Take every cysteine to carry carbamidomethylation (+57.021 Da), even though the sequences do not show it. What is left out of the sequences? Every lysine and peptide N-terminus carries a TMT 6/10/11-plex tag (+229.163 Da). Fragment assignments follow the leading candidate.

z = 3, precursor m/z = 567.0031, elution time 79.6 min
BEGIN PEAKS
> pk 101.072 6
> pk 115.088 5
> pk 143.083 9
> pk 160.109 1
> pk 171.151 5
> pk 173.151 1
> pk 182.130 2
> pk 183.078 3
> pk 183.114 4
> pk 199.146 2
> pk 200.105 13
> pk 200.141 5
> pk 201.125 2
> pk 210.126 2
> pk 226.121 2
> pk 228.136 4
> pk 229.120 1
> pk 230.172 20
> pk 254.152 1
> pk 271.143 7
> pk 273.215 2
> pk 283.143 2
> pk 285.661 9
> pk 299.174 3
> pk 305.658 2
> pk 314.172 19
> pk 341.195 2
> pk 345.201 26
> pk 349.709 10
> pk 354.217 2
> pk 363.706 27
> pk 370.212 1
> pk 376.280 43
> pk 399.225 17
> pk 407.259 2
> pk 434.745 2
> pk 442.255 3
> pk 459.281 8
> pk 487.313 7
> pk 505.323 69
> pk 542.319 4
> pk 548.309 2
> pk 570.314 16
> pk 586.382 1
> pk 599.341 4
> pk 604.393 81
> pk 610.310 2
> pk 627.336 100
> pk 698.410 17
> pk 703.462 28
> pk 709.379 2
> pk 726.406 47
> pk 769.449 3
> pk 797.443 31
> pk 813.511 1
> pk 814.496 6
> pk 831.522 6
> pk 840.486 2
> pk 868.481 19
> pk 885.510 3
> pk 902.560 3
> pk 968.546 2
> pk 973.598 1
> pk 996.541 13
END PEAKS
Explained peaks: y1 +K = 376.280; y2 +E = 505.323; y3 +V = 604.393; y4 +V = 703.462; y5 +Q = 831.522; y6 +A = 902.560; y7 +A = 973.598; b1 +D = 345.201; b2 +P = 442.255; b3 +Q = 570.314; b4 +G = 627.336; b5 +V = 726.406; b6 +A = 797.443; b7 +A = 868.481; b8 +Q = 996.541; y2-H2O = 487.313; y3-H2O = 586.382; y5-H2O = 813.511; y5-NH3 = 814.496; y5-H2O(2+) = 407.259; b4-NH3 = 610.310; b5-NH3 = 709.379; a3 = 542.319; a4 = 599.341; a5 = 698.410; a6 = 769.449; a7 = 840.486; a8 = 968.546; int(AA-CO) = 115.088; int(AA) = 143.083; int(VV-CO) = 171.151; int(VV) = 199.146; int(AQ) = 200.105; int(QV-CO) = 200.141; int(VE-CO) = 201.125; int(PQ) = 226.121; int(QV) = 228.136; int(VE) = 229.120; int(AAQ) = 271.143; int(PQG) = 283.143; int(AQV) = 299.174; int(VAAQ) = 370.212; immonium Q = 101.072; whole tag = 230.172
Candidate sequences:
1. DPQGVAAQVVEK (prob. 0.99)
Elemental formula: C69[13C]8H129N17[15N]2O23; Intensity explained: 84%; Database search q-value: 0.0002; Protein match: Electron transfer flavoprotein small subunit (Dhaf_2776, B8FX81); Species: Desulfitobacterium hafniense; Measured neutral mass: 1697.987 Da; Residues whose order the peaks leave open: none

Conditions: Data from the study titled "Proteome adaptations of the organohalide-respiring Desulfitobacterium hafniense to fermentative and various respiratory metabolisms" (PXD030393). The sample comes from Desulfitobacterium hafniense DCB-2. Recorded for this sample: strain: DCB-2; material: cells; extract: OFF-Gel peptide fraction; fraction: 01. Enzymatic digestion was performed using trypsin. The spectra come from Orbitrap Fusion Lumos, and fragmentation was by HCD.